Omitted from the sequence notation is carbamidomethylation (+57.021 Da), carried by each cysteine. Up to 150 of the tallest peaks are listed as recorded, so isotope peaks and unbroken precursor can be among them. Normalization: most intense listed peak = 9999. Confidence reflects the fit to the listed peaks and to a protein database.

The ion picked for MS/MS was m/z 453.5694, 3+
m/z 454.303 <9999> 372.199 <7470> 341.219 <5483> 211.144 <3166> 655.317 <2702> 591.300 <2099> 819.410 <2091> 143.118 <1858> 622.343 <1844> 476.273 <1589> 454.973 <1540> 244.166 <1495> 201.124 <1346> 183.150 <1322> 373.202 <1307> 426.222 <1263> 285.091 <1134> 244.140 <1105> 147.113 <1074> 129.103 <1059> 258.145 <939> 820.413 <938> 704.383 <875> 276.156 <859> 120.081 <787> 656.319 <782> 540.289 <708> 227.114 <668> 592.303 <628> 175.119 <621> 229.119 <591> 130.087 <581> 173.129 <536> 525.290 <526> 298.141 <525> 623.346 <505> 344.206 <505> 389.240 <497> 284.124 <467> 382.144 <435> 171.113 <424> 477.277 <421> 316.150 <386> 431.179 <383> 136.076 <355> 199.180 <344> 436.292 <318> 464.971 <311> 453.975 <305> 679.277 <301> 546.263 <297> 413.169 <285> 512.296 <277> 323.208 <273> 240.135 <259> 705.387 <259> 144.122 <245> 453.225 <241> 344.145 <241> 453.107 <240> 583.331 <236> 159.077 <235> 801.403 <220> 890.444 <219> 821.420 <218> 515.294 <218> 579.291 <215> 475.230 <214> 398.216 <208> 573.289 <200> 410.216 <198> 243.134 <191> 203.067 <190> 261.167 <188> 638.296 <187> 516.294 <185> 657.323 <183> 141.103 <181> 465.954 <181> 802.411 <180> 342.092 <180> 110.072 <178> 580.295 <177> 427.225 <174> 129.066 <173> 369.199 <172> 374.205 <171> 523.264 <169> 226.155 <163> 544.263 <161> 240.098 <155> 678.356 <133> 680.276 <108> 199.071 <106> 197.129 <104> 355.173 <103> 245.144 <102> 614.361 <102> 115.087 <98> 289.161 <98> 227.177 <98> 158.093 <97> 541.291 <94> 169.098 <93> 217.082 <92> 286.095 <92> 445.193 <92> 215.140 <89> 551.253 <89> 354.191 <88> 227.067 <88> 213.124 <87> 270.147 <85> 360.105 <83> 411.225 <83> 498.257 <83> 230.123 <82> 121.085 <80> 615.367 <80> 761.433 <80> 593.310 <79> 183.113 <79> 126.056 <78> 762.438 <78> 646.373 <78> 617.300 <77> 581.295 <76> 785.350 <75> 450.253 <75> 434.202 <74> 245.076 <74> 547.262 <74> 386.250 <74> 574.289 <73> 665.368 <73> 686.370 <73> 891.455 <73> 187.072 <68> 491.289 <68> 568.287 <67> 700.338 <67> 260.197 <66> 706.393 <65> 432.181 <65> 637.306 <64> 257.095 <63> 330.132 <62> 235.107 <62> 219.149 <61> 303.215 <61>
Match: SRQPADLDSLEK
How sure: 99%
PTMs: none
Chemical formula: C56H95N17O22
Monoisotopic mass: 1357.6838 Da
Error: +1.9 ppm
Explained intensity: 47%
Backbone bonds with an ion: 10 of 11
Protein's organism: Homo sapiens
Matched peaks: 372.199 (b3) | 655.317 (b6) | 591.300 (y5) | 819.410 (y7) | 476.273 (y4) | 201.124 (SL internal) | 373.202 (b3 13C) | 244.140 (b2) | 147.113 (y1) | 129.103 (y1-H2O) | 258.145 (y2-H2O) | 820.413 (y7 13C) | 704.383 (y6) | 276.156 (y2) | 656.319 (b6 13C) | 540.289 (b5) | 227.114 (b2-NH3) | 592.303 (y5 13C) | 229.119 (DL internal) | 130.087 (y1-NH3) | 173.129 (SL-CO internal) | 298.141 (LDS-H2O internal) | 344.206 (a3) | 389.240 (y3) | 284.124 (PAD internal) | 477.277 (y4 13C) | 316.150 (LDS internal) | 431.179 (DLDS internal) | 512.296 (a5) | 705.387 (y6 13C) | 344.145 (DLD internal) | 159.077 (AD-CO internal) | 801.403 (y7-H2O) | 890.444 (y8) | 821.420 (y7 13C2) | 573.289 (y5-H2O) | 243.134 (LE internal) | 203.067 (DS internal) | 638.296 (b6-NH3) | 657.323 (b6 13C2) | 141.103 (PA-CO internal) | 802.411 (y7-H2O 13C) | 374.205 (b3 13C2) | 523.264 (b5-NH3) | 355.173 (b3-NH3) | 245.144 (b2 13C) | 541.291 (b5 13C) | 169.098 (PA internal) | 445.193 (DSLE internal) | 215.140 (LE-CO internal) | 354.191 (b3-H2O) | 230.123 (DL internal 13C) | 593.310 (y5 13C2) | 183.113 (SL-H2O internal) | 574.289 (y5-H2O 13C) | 686.370 (y6-H2O) | 891.455 (y8 13C) | 187.072 (AD internal) | 706.393 (y6 13C2) | 432.181 (DLDS internal 13C) | 637.306 (b6-H2O)

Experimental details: The sample was taken from Homo sapiens. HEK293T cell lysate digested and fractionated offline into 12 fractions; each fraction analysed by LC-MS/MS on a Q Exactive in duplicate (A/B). The sample: strain: HEK293T; material: cells; method: Q Exactive, data-dependent MS/MS. The peptides come from proteins digested with trypsin. Fragmentation = HCD.